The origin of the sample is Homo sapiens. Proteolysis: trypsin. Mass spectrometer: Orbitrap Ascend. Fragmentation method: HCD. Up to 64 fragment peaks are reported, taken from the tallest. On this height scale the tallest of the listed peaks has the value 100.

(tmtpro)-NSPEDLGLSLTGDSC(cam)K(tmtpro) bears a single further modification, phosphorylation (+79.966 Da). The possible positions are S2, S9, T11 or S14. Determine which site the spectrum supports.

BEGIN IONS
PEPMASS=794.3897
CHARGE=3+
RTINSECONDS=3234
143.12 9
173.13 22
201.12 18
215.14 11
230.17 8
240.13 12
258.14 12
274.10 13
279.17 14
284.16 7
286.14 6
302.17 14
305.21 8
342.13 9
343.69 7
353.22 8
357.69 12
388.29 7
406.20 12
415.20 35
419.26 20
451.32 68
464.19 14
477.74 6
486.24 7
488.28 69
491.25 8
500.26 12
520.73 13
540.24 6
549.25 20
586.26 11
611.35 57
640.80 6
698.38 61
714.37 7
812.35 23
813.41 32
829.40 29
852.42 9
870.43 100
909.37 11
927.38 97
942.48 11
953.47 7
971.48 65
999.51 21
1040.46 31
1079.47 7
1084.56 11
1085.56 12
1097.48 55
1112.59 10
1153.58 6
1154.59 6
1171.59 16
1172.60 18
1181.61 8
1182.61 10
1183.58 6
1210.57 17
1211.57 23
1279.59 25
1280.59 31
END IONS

The observation of b5 at 927.38, b6 at 1040.46 and b7 at 1097.48 is consistent with S2 and inconsistent with S9. There is a fit between b5 at 927.38, y6 at 971.48 and b7 at 1097.48 and S2, and none between b5 at 927.38, y6 at 971.48 and b7 at 1097.48 and T11. It is S2, and not S14, that fits y5 at 870.43, b5 at 927.38 and y6 at 971.48. The residue carrying it is S2: (tmtpro)-NS(ph)PEDLGLSLTGDSC(cam)K(tmtpro).

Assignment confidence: almost certain, 99%
Ions assigned: 870.43 = y5 | 927.38 = b5 | 488.28 = b2-H3PO4 | 451.32 = y1 | 971.48 = y6 | 698.38 = y3 | 611.35 = y2 | 1097.48 = b7 | 813.41 = y4 | 1280.59 = b9-H2O 13C | 1040.46 = b6 | 829.40 = b5-H3PO4 | 1279.59 = b9-H2O | 812.35 = b4 | 1211.57 = b8 13C | 173.13 = int(LS-CO) | 999.51 = b7-H3PO4 | 419.26 = b1 | 201.12 = int(LS) | 1172.60 = y8 13C | 1210.57 = b8 | 1171.59 = y8 | 302.17 = int(SLT) | 274.10 = int(TGD) | 240.13 = int(GLS-H2O) | 258.14 = int(GLS) | 1085.56 = y7 13C | 1084.56 = y7 | 586.26 = b2 | 215.14 = int(LT) | 942.48 = b6-H3PO4 | 909.37 = b5-H2O | 1112.59 = b8-H3PO4 | 852.42 = y5-H2O | 342.13 = int(PED) | 305.21 = cleaved tag | 953.47 = y6-H2O | 714.37 = b4-H3PO4 | 1079.47 = b7-H2O | 284.16 = int(SLT-H2O) | 486.24 = y6^2 | 1154.59 = y8-H2O 13C | 1153.58 = y8-H2O | 286.14 = int(DLG)